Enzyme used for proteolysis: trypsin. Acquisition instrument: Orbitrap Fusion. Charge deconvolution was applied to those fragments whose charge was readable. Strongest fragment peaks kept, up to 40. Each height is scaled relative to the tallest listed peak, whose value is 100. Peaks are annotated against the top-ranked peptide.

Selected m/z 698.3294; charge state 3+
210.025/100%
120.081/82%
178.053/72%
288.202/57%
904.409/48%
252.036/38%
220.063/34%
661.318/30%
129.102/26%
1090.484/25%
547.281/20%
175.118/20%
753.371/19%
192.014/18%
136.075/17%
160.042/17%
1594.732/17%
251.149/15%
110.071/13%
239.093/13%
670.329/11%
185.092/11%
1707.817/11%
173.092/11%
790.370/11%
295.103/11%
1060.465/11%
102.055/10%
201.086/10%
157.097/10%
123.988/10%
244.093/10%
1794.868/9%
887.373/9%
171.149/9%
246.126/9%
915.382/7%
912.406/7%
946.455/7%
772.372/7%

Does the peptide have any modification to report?
No, there is none to report.

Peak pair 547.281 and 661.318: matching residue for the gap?
The residue matching the gap of 114.037 is asparagine (N), residue mass 114.043.

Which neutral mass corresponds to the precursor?
By the relation M = (m/z − 1.00728) × 3, M is 2091.966 Da.

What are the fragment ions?
- 102.055: imm. E
- 110.071: imm. H
- 120.081: imm. F
- 129.102: internal-GV-CO
- 157.097: internal-GV
- 175.118: y1
- 244.093: internal-NE
- 251.149: b2
- 288.202: y2
- 547.281: y5
- 661.318: y6
- 670.329: b6
- 753.371: b7-H2O
- 790.370: y7
- 904.409: y8
- 1090.484: b10

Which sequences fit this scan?
LHTGNFTFDGVNENGSDIR 99%